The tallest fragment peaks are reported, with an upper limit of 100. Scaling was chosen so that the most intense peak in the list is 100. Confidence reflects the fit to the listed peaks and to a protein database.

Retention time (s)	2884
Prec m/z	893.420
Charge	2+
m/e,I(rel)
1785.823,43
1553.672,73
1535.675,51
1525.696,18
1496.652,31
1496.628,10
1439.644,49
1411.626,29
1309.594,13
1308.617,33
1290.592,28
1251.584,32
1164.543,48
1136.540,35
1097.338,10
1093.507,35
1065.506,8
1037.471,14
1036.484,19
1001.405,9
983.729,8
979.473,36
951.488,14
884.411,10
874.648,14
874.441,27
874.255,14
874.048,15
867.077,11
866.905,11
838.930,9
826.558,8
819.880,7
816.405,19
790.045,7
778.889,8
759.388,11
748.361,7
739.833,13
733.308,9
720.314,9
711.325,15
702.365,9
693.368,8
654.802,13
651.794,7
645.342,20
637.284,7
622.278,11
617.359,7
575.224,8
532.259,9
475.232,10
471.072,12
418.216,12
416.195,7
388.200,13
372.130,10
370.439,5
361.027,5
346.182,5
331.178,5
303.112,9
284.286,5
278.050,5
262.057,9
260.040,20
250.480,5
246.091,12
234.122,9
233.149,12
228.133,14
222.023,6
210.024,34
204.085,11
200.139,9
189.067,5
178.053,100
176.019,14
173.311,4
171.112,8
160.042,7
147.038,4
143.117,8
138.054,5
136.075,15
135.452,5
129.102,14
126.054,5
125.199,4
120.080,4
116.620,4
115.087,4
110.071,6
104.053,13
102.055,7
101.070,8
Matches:
1. NFRGGLGGGYGGASGMGGIT, 99%
Chemical formula: C75H116N24O25S | Calculated mass: 1784.8264 Da | Explained intensity: 52% | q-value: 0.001 | Protein match: Keratin, type II cytoskeletal 8 (KRT8, P05787) | Position in protein: 45-64 | Organism: Homo sapiens | Neutral mass: 1784.825 Da | Residues whose order the peaks leave open: N1-R3, I19-T20
Ions assigned: 233.149 is y2 | 622.278 is y7 | 418.216 is b3 | 475.232 is b4 | 532.259 is b5 | 645.342 is b6 | 702.365 is b7 | 759.388 is b8 | 816.405 is b9 | 979.473 is b10 | 1036.484 is b11 | 1093.507 is b12 | 1164.543 is b13 | 1251.584 is b14 | 1308.617 is b15 | 654.802 is b15(2+) | 1439.644 is b16 | 720.314 is b16(2+) | 1496.652 is b17 | 1553.672 is b18 | 102.055 is y1-H2O | 1290.592 is b15-H2O | 711.325 is b16-H2O(2+) | 739.833 is b17-H2O(2+) | 1535.675 is b18-H2O | 234.122 is a2 | 884.411 is precursor-H2O(2+) | 1785.823 is precursor | 143.117 is internal GL-CO | 171.112 is internal GL | 189.067 is internal GM | 228.133 is internal GGL | 246.091 is internal GMG | 303.112 is internal GMGG | 104.053 is Imm-M | 120.080 is Imm-F | 136.075 is Imm-Y

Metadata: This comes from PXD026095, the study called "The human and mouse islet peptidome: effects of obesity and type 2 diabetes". The study's record names Homo sapiens and Mus musculus. The samples were not digested with a protease. Mass spectrometer used: Q Exactive.